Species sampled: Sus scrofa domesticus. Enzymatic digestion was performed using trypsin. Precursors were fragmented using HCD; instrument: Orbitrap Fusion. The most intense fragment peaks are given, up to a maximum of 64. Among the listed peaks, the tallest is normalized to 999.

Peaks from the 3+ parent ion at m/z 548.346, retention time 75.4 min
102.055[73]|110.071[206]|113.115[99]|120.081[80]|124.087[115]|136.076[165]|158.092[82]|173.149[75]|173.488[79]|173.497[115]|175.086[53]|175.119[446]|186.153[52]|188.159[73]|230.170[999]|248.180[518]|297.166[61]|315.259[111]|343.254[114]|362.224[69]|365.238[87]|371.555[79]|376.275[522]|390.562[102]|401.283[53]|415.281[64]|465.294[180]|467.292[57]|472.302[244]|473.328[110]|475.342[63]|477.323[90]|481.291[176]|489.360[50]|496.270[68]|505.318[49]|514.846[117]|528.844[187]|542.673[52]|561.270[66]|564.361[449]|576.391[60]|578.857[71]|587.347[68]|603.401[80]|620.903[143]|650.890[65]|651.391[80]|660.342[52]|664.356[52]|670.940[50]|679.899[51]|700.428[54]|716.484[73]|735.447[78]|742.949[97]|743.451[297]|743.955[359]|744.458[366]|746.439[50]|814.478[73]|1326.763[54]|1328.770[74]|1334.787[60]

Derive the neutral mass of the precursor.
First m/z − 1.00728, then × 3: 1642.016 Da.

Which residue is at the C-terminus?
Arginine, R.

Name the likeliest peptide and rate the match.
(tmt)-LK(tmt)ENIAIVER - confident, 99%

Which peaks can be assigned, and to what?
175.119 y1; 587.347 y5; 700.428 y6; 814.478 y7; 650.890 y9^2; 343.254 b1; 415.281 b3^2; 472.302 b4^2; 528.844 b5^2; 564.361 b6^2; 620.903 b7^2; 158.092 y1-NH3; 315.259 a1; 542.673 prec-NH3^3; 102.055 immonium E; 230.170 whole tag; 651.391 y9^2 iso1

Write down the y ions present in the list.
y1, y5, y6, y7 and y9.

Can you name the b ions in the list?
b1, b3, b4, b5, b6 and b7.

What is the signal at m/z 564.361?
The identity of the m/z 564.361 peak is b6^2: the first 6 residues (LKENIA), charge 2+.

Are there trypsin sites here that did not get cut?
Missed cleavages: 1; C-terminal to K2.